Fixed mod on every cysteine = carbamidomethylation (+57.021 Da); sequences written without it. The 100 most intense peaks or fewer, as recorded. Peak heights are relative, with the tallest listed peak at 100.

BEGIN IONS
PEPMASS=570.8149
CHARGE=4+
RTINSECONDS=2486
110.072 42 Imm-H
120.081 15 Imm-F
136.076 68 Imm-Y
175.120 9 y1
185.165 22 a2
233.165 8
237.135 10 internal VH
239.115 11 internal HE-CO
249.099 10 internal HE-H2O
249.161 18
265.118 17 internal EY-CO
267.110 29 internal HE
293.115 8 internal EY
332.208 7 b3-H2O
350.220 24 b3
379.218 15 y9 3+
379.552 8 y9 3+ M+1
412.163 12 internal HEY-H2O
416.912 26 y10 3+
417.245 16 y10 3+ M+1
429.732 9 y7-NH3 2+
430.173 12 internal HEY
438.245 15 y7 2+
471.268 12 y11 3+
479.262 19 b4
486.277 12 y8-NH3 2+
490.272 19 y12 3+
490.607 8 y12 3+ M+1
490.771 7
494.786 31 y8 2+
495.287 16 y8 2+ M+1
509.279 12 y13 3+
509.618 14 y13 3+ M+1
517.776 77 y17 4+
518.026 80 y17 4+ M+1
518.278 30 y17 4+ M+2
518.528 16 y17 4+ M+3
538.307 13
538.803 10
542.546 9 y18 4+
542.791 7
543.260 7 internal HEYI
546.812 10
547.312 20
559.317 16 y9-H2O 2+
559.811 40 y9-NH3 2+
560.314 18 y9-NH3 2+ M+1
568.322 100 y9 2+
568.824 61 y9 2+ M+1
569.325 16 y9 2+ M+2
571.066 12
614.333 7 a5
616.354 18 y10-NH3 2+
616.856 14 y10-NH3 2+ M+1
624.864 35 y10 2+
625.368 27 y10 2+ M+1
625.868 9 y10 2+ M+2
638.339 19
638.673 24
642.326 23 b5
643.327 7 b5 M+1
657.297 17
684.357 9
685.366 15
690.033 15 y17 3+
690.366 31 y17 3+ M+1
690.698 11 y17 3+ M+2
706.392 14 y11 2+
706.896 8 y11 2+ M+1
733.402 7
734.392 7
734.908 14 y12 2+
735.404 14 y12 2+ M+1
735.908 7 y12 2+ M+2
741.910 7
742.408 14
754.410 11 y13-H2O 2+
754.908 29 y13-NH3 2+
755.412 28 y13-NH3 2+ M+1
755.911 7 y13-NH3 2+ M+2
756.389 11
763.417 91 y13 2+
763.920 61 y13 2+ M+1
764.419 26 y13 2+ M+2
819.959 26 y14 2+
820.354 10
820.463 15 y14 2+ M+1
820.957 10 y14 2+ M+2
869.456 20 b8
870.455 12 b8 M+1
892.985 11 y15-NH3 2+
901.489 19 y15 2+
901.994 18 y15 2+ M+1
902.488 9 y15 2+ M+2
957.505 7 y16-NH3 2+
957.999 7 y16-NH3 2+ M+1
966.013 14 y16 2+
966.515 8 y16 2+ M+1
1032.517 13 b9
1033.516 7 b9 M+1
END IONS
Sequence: IVHEYIGGYIFLSTRERAR (99%)
Calculated mass: 2279.2175 Da; Mass error: +5.7 ppm; Explained intensity: 87%; Protein: Fermitin family homolog 3 (FERMT3, Q86UX7); Protein's organism: Homo sapiens; Precursor neutral mass: 2279.230 Da; Residues whose order the peaks leave open: S13-A18

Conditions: Sample organism: Homo sapiens. The peptides come from proteins digested with trypsin. Peptides were fragmented with HCD.